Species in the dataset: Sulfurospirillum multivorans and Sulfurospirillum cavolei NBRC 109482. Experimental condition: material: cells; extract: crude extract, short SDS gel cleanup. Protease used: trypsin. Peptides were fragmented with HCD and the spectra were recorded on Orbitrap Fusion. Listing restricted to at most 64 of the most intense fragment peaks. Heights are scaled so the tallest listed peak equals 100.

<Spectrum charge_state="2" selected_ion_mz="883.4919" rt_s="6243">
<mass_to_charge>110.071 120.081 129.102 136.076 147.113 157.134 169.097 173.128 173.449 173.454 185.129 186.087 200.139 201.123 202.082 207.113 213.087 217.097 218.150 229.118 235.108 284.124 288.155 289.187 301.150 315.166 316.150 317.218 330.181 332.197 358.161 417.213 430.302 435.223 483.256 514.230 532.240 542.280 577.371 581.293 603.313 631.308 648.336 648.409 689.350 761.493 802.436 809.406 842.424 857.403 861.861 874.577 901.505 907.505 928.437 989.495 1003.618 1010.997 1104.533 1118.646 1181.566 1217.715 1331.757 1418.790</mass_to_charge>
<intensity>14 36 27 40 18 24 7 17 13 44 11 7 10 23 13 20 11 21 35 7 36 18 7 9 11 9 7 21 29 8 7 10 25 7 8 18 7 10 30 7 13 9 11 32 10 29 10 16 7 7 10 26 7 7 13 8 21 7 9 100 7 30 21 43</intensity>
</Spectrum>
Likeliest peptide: FSISNVDELLAFLVAK (high)
Mods: none; Monoisotopic mass: 1764.9662 Da; Precursor mass error: +1.7 ppm; Intensity explained: 68%; Species: Sulfurospirillum multivorans; Order not fixed by the main ion series: F1-S2
Fragment assignments: F immonium at 120.08 | y1-H2O at 129.10 | y1 at 147.11 | internal-LA-CO at 157.13 | internal-LA at 185.13 | y2-H2O at 200.14 | y2-NH3 at 201.12 | internal-SN at 202.08 | a2 at 207.11 | b2-H2O at 217.10 | y2 at 218.15 | b2 at 235.11 | internal-SIS at 288.16 | internal-SNV at 301.15 | internal-ISN at 315.17 | y3 at 317.22 | b3-H2O at 330.18 | internal-LAF at 332.20 | internal-DEL at 358.16 | b4-H2O at 417.21 | y4 at 430.30 | b4 at 435.22 | b5-NH3 at 532.24 | y5 at 577.37 | b6-NH3 at 631.31 | b6 at 648.34 | y6 at 648.41 | y7 at 761.49 | y8 at 874.58 | y9 at 1003.62 | y10 at 1118.65 | y11 at 1217.72 | y12 at 1331.76 | y13 at 1418.79